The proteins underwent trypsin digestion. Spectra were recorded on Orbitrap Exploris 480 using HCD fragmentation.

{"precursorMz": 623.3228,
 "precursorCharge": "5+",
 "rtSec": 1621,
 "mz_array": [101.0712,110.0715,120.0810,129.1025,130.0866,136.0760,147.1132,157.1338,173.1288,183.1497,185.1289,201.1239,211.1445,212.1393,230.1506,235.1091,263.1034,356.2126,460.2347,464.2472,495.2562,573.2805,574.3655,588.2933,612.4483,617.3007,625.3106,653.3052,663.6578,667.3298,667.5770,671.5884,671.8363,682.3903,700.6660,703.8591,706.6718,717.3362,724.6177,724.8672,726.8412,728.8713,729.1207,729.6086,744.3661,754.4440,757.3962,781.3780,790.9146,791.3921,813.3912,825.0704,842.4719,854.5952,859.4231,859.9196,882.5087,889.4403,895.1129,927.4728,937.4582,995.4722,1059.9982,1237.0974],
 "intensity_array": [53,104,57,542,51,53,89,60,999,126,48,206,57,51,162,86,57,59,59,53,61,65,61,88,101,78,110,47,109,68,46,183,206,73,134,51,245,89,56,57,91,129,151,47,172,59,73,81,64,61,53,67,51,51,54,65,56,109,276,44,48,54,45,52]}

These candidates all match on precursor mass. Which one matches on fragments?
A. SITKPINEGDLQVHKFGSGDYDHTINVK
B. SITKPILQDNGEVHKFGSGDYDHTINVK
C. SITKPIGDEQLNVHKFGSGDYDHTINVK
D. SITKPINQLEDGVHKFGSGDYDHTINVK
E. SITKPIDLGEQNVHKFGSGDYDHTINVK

D, namely SITKPINQLEDGVHKFGSGDYDHTINVK.

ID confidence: confident
Marked peaks: 101.0712 [imm Q], 110.0715 [imm H], 120.0810 [imm F], 129.1025 [y1-H2O], 130.0866 [y1-NH3], 136.0760 [imm Y], 147.1132 [y1], 173.1288 [a2], 183.1497 [internal PI-CO], 201.1239 [b2], 211.1445 [internal PI], 212.1393 [internal TK-H2O], 230.1506 [internal TK], 356.2126 [y6²⁺], 495.2562 [y8²⁺], 573.2805 [y15³⁺], 574.3655 [y5], 625.3106 [y17³⁺], 653.3052 [y12²⁺], 663.6578 [y18³⁺], 706.6718 [y19³⁺], 726.8412 [y13²⁺], 744.3661 [y20³⁺], 754.4440 [b7], 825.0704 [y22³⁺], 859.4231 [y15²⁺], 859.9196 [y15²⁺ M+1], 882.5087 [b8], 895.1129 [y24³⁺], 937.4582 [y17²⁺], 1237.0974 [y22²⁺]